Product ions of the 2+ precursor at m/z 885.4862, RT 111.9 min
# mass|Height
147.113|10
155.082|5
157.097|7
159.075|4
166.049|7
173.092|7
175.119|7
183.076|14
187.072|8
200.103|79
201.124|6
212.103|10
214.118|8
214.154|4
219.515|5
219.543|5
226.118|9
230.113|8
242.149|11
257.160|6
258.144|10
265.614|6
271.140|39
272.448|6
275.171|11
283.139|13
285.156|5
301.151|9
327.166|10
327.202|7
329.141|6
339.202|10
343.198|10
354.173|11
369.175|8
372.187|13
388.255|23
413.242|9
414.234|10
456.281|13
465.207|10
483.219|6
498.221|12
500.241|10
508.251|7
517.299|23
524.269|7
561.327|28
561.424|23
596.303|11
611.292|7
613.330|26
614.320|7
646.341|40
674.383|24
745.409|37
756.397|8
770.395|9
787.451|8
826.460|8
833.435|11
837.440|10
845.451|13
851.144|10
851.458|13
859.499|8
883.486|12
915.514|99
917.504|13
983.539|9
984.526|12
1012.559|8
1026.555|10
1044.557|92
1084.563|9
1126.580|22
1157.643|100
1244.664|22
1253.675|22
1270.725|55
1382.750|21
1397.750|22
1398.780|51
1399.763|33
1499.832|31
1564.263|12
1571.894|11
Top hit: AQATQLLEGLVQ(deam)ELQK [99%]
Modifications: deamidation on Q12
Elemental formula: C77H132N20O27
Calculated monoisotopic mass: 1768.9571 Da
Precursor mass error: +0.4 ppm
Bond coverage: 13 of 15
Organism: Homo sapiens
Measured neutral mass: 1768.958 Da
Residues whose order the peaks leave open: A1-Q2, G9-L10
Fragment matches: 147.113: y1, 275.171: y2, 388.255: y3, 517.299: y4, 646.341: y5, 745.409: y6, 915.514: y8, 1044.557: y9, 1157.643: y10, 1270.725: y11, 1398.780: y12, 1499.832: y13, 200.103: b2, 271.140: b3, 372.187: b4, 500.241: b5, 613.330: b6, 1253.675: b12, 257.160: y2-H2O, 258.144: y2-NH3, 1026.555: y9-H2O, 183.076: b2-NH3, 483.219: b5-NH3, 596.303: b6-NH3, 837.440: b8-H2O, 155.082: internal AT-H2O, 159.075: internal EG-CO, 173.092: internal AT, 187.072: internal EG, 212.103: internal TQ-H2O, 214.154: internal QL-CO, 230.113: internal TQ, 242.149: internal QL, 283.139: internal QAT-H2O, 301.151: internal QAT, 343.198: internal TQL, 413.242: internal LLEG, 414.234: internal ATQL, 456.281: internal TQLL

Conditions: organism=Homo sapiens. Sample conditions: strain: NB4; material: cells; medium: RPMI-1640; method: label-free nanoLC-MS/MS, Q Exactive, Top10 HCD. Enzyme used for proteolysis: trypsin. Fragmentation was done with HCD.